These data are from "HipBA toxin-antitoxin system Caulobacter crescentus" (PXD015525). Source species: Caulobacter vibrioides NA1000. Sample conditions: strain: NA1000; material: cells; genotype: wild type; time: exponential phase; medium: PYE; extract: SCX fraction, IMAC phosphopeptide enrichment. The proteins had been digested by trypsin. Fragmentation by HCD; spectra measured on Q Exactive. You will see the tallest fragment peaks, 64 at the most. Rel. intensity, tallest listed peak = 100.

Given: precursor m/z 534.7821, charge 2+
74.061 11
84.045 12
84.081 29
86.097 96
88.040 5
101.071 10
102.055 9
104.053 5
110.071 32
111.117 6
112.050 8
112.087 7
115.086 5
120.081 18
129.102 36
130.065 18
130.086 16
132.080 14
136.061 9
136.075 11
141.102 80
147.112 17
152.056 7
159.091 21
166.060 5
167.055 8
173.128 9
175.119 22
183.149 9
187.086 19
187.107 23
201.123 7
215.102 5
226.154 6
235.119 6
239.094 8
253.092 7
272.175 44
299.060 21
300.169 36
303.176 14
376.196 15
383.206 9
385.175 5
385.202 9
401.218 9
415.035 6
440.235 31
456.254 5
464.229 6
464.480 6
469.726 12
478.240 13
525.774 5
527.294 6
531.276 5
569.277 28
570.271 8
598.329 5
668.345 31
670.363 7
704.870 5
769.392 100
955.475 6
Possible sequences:
1. LWTVEHGAR	0.99
Modified residues: none | Formula: C48H73N15O13 | Mass error: -1.5 ppm | Matched intensity: 55% | Bond coverage: 7 of 8 | Protein: Glucose / sorbosone dehydrogenase (CCNA_01575, A0A0H3C7S1) | Protein's organism: Caulobacter vibrioides
Marked peaks:
- Imm-T, 74.061
- Imm-E-H2O, 84.045
- Imm-L/I, 86.097
- Imm-E, 102.055
- Imm-H, 110.071
- Imm-R-NH3, 112.087
- Imm-W, 159.091
- internal TV-CO, 173.128
- y1, 175.119
- internal TV, 201.123
- a2, 272.175
- b2, 300.169
- y3, 303.176
- y7-H2O^2+, 376.196
- b3-H2O, 383.206
- y7^2+, 385.202
- b3, 401.218
- y4, 440.235
- y8-NH3^2+, 469.726
- y8^2+, 478.240
- precursor-H2O^2+, 525.774
- y5, 569.277
- y6, 668.345
- y7, 769.392
- y8, 955.475